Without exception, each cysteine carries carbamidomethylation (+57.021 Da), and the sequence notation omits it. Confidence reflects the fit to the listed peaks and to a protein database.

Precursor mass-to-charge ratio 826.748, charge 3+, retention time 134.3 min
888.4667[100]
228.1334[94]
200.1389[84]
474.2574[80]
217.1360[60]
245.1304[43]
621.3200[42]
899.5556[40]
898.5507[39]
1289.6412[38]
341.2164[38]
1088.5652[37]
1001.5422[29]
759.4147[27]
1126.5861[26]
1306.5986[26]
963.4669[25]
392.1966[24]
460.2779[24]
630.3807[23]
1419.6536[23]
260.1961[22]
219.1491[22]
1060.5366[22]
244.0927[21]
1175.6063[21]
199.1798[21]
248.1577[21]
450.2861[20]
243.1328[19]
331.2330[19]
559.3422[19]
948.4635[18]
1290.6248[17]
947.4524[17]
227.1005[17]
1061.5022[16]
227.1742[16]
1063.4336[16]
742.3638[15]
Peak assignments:
  260.1961 y2 +LK
  331.2330 y3 +A
  460.2779 y4 +E
  559.3422 y5 +V
  630.3807 y6 +A
  759.4147 y7 +E
  888.4667 y8 +E
  1001.5422 y9 +L
  1088.5652 y10 +S
  1175.6063 y11 +S
  1289.6412 y12 +N
  245.1304 b2 +LM
  392.1966 b3 +F
  947.4524 b8
  1060.5366 b9 +L
  217.1360 a2
  243.1328 int(LE)
  244.0927 int(EN)
  948.4635 b8 13C
Suggested sequence: LMFVNDINLENSSLEEAVEALK
ID confidence: confident, 99%
Share of listed intensity explained: 46%; Order not fixed by the main ion series: L1-M2, V4-N8, L21-K22
Probable second peptide in the scan: NIIPFDQMTIDDLNEVFPETK (3+, m/z 827.07): b2 228.1334, y2 248.1577, b3 341.2164, y5 621.3200, y8 963.4669, y11 1306.5986

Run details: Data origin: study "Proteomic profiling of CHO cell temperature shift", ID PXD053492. Sample source (organism): Cricetulus griseus. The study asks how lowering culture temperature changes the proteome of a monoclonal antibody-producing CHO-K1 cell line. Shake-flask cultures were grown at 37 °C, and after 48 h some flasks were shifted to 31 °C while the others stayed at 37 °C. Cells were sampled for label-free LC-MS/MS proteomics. Experimental condition: strain: CHO-K1 (monoclonal antibody producing); material: cells; medium: SFM-II; treatment: 37 °C (no shift). The sample was digested using trypsin. The instrument in this experiment was Orbitrap Eclipse; ions were fragmented by HCD.